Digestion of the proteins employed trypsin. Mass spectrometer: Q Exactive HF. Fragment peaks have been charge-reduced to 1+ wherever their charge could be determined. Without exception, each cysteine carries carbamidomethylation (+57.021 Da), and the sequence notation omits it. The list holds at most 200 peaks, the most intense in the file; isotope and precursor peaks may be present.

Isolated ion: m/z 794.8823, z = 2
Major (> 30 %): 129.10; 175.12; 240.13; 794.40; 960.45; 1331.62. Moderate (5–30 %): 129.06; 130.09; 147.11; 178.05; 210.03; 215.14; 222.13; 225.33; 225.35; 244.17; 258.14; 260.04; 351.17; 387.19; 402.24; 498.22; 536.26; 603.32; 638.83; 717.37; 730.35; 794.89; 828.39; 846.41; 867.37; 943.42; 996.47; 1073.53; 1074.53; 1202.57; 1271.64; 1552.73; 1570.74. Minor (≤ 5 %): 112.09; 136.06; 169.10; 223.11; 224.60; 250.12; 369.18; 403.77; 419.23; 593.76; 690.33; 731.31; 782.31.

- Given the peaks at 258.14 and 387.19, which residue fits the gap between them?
  Peak-to-peak difference 129.05; matches glutamate (E), residue mass 129.04.

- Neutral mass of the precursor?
  (m/z − 1.00728) × 2 = 1587.750 Da.

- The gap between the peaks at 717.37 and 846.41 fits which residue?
  The spacing of 129.04 matches glutamate (E), whose residue mass is 129.04.

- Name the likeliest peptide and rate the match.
  * EKEELNENSNNIR (firm, 99%)

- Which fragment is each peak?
    112.09 Imm-R-NH3
  175.12 y1
  240.13 b2-H2O
  258.14 b2
  369.18 b3-H2O
  387.19 b3
  402.24 y3
  498.22 b4-H2O
  603.32 y5
  717.37 y6
  730.35 y12++
  794.89 precursor++
  828.39 y7-H2O
  846.41 y7
  943.42 y8-NH3
  960.45 y8
  1073.53 y9
  1202.57 y10
  1331.62 y11

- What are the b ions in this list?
  b2 and b3.

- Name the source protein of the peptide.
  Spindle pole body component 110 (SPC110, P32380, Saccharomyces cerevisiae), residues 746 to 758.